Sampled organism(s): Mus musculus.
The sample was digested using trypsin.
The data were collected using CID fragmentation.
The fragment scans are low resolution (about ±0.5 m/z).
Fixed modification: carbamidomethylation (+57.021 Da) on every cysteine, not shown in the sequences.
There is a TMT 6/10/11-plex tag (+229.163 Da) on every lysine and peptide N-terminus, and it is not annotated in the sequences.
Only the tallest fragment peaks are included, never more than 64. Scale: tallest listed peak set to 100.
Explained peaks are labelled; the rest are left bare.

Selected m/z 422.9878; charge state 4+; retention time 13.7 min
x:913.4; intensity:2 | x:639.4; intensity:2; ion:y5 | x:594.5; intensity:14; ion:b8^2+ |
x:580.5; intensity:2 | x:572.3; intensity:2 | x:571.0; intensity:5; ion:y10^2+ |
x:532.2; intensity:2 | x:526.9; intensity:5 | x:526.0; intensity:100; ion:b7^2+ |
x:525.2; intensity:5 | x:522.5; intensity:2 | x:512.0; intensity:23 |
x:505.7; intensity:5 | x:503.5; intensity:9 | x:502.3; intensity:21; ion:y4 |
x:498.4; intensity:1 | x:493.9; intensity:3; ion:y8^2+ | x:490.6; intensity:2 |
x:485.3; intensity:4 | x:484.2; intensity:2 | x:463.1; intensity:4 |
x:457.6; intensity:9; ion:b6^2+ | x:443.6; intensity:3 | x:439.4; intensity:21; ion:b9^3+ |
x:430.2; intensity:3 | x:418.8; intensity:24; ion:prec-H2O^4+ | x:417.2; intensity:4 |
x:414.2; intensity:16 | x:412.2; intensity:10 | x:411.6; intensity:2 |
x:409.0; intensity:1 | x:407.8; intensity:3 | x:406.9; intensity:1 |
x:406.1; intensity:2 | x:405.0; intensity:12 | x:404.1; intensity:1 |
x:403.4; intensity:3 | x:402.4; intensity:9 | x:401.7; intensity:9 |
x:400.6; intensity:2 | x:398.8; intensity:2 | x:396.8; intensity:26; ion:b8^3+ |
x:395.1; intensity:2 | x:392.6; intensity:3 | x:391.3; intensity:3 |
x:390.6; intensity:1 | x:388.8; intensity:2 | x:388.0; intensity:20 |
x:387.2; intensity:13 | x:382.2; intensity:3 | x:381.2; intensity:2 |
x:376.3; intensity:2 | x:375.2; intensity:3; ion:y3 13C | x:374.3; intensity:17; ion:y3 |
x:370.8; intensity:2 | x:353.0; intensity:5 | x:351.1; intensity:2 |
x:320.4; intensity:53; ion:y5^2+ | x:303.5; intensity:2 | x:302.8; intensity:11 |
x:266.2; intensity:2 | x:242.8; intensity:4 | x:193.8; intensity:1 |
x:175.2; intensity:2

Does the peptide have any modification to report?
None.

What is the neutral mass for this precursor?
It comes to 1687.922 Da, via (m/z − 1.00728) × 4.

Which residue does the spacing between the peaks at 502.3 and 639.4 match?
The gap comes to 137.1. The residue that fits is histidine (H), residue mass 137.1.

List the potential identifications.
RYPGPLHHQAQR (confidence 0.99)

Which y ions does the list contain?
y3, y4, y5, y8 and y10.

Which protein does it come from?
ELAV-like protein 4 (Elavl4, Q61701), residues 237 to 248.

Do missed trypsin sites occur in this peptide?
1, on the C-terminal side of R1.